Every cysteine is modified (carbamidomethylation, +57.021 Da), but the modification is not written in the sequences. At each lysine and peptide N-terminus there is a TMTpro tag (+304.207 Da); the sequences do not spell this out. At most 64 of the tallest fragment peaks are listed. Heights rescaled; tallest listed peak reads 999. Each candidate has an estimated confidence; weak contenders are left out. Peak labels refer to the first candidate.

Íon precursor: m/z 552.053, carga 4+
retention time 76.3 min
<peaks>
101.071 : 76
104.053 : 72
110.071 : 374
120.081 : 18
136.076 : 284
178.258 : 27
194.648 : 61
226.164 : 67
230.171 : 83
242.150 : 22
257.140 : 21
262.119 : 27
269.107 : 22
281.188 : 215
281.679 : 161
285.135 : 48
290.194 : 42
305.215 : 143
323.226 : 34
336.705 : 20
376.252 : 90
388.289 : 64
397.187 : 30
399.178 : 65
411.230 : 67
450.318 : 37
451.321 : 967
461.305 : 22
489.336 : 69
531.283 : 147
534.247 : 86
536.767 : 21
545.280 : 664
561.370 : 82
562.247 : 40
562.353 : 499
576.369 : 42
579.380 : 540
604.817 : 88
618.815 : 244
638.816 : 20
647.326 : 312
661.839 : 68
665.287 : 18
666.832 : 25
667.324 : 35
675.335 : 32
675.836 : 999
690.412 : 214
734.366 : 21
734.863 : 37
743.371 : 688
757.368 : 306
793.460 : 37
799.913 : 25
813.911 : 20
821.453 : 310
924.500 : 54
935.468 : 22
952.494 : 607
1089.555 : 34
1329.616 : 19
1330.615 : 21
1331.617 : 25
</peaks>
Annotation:
y1: 451.321
y1^2+: 226.164
y2: 579.380
y2^2+: 290.194
b1: 376.252
b2: 489.336
b3: 576.369
b4: 690.412
b5: 821.453
b6: 952.494
b7: 1089.555
b7^2+: 545.280
b8^2+: 618.815
b9^2+: 647.326
b10^2+: 675.836
b11^2+: 757.368
b12^2+: 813.911
y2-H2O: 561.370
y2-NH3: 562.353
y2-NH3^2+: 281.679
b6-NH3: 935.468
b7-NH3^2+: 536.767
b9-NH3^2+: 638.816
b10-H2O^2+: 666.832
b10-NH3^2+: 667.324
a5: 793.460
a6: 924.500
int. IQ: 242.150
int. HF-CO: 257.140
int. FGG: 262.119
int. MH: 269.107
int. HF: 285.135
int. HFGG: 399.178
Q immonium: 101.071
M immonium: 104.053
H immonium: 110.071
F immonium: 120.081
Y immonium: 136.076
intact tag: 305.215
Ranked matches:
  ALSNMMHFGGYIQK (confidence 99%)
Modifications: only the fixed ones
Calculated monoisotopic mass: 2204.1731 Da
Share of listed intensity explained: 79%
Bond coverage: 13 of 13
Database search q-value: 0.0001
Protein: Troponin T, cardiac muscle (Tnnt2, P50752)
Protein positions: 190-203
Taxon: Mus musculus
Observed mass: 2204.183 Da
Order not shown by the fragments: none

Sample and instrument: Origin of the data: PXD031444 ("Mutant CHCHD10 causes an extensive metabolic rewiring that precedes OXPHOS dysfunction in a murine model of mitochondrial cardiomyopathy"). The sample was prepared from Mus musculus. The sample: material: heart. Digested with trypsin. Fragmentation was carried out by HCD, with Orbitrap Fusion Lumos as the instrument.